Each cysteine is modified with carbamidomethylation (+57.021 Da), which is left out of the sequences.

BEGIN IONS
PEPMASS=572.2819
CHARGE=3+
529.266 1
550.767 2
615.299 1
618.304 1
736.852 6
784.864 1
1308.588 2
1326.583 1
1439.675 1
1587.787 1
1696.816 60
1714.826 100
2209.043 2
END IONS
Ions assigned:
618.30 y5+
550.77 y8++
736.85 y11++
529.27 y12+++
615.30 b5+
1326.58 b10+
1439.68 b11+
784.86 b12++
1308.59 b10-H2O+
1714.83 p+
Call: EIKDEK(hib)HMDNLEK, 35%
Neutral mass: 1713.824 Da

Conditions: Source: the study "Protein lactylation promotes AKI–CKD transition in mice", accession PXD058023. Derived from Mus musculus. The digest was prepared with trypsin. MS/MS acquired on timsTOF Pro. Note that fragments of known charge are reported as if singly charged.